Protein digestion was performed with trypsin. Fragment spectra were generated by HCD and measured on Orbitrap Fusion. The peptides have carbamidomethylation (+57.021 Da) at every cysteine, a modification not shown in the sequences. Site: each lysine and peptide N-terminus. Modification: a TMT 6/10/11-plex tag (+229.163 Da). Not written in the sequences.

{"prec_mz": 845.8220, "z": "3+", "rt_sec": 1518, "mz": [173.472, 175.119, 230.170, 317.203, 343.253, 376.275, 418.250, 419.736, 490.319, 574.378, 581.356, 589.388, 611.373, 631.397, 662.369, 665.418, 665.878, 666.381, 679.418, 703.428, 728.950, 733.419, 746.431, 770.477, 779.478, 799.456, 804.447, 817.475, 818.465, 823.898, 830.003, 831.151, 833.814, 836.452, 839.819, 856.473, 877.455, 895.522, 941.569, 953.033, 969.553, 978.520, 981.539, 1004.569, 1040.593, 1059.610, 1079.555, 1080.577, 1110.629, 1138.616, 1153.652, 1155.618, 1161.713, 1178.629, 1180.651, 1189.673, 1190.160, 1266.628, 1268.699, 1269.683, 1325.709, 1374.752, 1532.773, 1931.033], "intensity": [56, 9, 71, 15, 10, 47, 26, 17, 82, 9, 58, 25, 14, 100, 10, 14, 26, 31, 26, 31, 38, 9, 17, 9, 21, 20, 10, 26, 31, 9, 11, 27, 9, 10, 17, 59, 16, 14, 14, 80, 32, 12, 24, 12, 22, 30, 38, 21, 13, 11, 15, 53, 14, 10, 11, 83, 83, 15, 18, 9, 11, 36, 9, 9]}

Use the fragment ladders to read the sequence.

A neutral mass of 2534.444 Da follows from the precursor at m/z 845.8220 with charge 3+.

y series (read from the C-terminus; start 19.018, water plus a proton):
y1 376.275: +357.257 = K(+229.16)
y3 574.378: +198.103 = a gap that may be P + T (this step gives no order)
y4 631.397: +57.019 = G
y5 746.431: +115.034 = D
y6 877.455: +131.024 = M
y7 978.520: +101.065 = T
y8 1079.555: +101.035 = T
y9 1178.629: +99.074 = V
y11 1374.752: +196.123 = a gap that may be P + V (this step gives no order)
Delta mass, final y ion to intact peptide (MH+): 1160.70 = residues left unassigned

b fragments, read from the N-terminus, starting with one proton (1.007):
b1 317.203: +316.196 = S with the terminal +229.16
b2 418.250: +101.047 = T
b4 662.369: +244.119 = a gap that may be F + P, or L/I + M (this step gives no order)
b5 733.419: +71.050 = A
b6 804.447: +71.028 = A
b7 1161.713: +357.266 = K(+229.16)

Combined: ST[244.119]AAK[196.123]VTTMDG[198.103]K. These steps give only the mass of each gap.

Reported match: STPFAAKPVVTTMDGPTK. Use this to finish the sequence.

244.119: PF, 244.121 by calculation
196.123: PV, 196.121 by calculation
198.103: PT, 198.100 by calculation
Total: 2534.439 Da calculated, 2534.444 Da from the precursor.

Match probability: 99%
Assignments:
230.170  whole tag
317.203  b1+
376.275  y1+
418.250  b2+
574.378  y3+
581.356  b7++
631.397  y4+
662.369  b4+
679.418  b9++
728.950  b10++
733.419  b5+
746.431  y5+
770.477  b11-H2O++
779.478  b11++
804.447  b6+
830.003  b12++
839.819  p-H2O+++
877.455  y6+
895.522  b13++
953.033  b14++
978.520  y7+
981.539  b15++
1059.610  y16++
1079.555  y8+
1080.577  b17++
1161.713  b7+
1178.629  y9+
1374.752  y11+